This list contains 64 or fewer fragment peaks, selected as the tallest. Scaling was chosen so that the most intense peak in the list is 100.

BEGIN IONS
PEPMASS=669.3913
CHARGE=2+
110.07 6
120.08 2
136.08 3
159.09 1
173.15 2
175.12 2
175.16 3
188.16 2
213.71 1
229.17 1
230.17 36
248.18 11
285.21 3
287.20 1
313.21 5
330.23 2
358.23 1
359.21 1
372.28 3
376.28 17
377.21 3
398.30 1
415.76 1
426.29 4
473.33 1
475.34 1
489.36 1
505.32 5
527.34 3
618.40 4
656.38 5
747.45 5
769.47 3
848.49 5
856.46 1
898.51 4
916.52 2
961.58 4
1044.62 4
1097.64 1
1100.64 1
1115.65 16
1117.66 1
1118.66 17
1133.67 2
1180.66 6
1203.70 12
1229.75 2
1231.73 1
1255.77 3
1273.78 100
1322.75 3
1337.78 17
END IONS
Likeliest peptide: (+229.16)-M(+15.99)LTELEK(+229.16)
Reliability: highly likely, 90%
Next best: -
Formula: C53[13C]8H106N10[15N]2O18S
Mass error: +0.2 ppm
Share of listed intensity explained: 33%
Protein: Protein S100-A8 (S100A8, P05109)
Observed mass: 1336.768 Da
Order not shown by the fragments: none
Ions assigned: intact tag (230.17), y1 (376.28), b1 (377.21), b2-64 (426.29), y2 (505.32), b3-64 (527.34), y3 (618.40), b4-64 (656.38), y4 (747.45), b5-64 (769.47), y5 (848.49), b6-64 (898.51), y6 (961.58), prec (1337.78)

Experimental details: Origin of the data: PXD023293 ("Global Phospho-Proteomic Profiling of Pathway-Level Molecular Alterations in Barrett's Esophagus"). The sample was prepared from Homo sapiens. Sample details: material: esophageal biopsy; multiplexed: Barrett's esophagus, paired adjacent normal and non-Barrett's control biopsies. Proteins were cut into peptides with trypsin. Instrument | Q Exactive HF-X. Processing: isotope clusters collapsed and converted to charge 1; other peaks left as measured.